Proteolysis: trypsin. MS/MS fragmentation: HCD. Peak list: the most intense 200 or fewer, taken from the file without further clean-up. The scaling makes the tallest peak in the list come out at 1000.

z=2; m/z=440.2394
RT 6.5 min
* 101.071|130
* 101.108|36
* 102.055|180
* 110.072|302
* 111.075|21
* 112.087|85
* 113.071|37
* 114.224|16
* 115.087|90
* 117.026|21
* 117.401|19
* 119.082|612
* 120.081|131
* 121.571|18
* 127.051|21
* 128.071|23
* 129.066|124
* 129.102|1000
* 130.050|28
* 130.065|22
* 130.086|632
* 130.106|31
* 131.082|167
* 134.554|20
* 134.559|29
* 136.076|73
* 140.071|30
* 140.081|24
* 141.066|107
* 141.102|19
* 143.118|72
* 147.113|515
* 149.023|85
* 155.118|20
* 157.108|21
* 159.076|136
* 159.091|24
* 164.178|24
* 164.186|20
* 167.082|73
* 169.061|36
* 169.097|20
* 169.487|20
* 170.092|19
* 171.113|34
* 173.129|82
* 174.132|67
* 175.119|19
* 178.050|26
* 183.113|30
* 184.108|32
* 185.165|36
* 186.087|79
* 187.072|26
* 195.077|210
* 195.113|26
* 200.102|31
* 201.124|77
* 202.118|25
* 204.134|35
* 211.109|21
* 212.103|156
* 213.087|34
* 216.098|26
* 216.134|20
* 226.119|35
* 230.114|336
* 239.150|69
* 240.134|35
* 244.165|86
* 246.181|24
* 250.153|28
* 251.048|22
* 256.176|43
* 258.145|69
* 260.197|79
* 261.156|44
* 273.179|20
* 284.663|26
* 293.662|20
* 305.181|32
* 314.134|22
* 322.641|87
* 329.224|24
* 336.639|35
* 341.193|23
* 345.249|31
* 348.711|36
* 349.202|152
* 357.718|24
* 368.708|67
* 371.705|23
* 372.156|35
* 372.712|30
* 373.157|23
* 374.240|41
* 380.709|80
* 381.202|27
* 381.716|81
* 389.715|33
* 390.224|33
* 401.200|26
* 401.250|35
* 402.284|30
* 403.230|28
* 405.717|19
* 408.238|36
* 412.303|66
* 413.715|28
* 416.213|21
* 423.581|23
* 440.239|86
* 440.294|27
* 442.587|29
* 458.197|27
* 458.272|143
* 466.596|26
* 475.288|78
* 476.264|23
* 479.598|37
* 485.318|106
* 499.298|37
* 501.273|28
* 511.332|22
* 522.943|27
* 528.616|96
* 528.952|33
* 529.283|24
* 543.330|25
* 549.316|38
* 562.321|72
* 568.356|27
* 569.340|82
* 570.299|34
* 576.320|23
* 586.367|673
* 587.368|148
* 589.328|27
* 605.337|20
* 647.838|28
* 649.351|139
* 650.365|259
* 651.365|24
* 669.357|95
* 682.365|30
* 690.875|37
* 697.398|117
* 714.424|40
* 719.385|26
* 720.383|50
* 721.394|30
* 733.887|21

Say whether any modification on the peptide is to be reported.
Yes, the following: oxidation on M4.

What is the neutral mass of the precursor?
878.464 Da, obtained as 2 × (m/z − 1.00728).

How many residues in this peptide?
Residues: 7.

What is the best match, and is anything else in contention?
TQTM(ox)RVK
Match probability: 0.99

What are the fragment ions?
Imm-Q 101.07, Imm-K 101.11, Imm-R-NH3 112.09, y(1)-H2O 129.10, y(1)-NH3 130.09, y(1) 147.11, a(2) 202.12, b(2)-H2O 212.10, b(2)-NH3 213.09, b(2) 230.11, y(2) 246.18, b(3)-NH3 314.13, y(6)-CH4SO 2+ 357.72, y(6)-H2O 2+ 380.71, y(6)-NH3 2+ 381.20, y(6) 2+ 389.72, y(3) 402.28, precursor-CH4SO 2+ 408.24, precursor 2+ 440.24, y(4)-CH4SO 485.32, y(4) 549.32, b(5)-CH4SO 570.30, y(5)-CH4SO 586.37, y(5)-CH4SO isotope 587.37, y(5) 650.37, y(5) isotope 651.37, y(6)-CH4SO 714.42

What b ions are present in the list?
b2.

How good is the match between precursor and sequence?
Error in ppm: -0.2 (calculated m/z 440.2395).

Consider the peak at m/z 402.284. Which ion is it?
Identity of m/z 402.284: y(3) - the last 3 residues (RVK), charge 1+.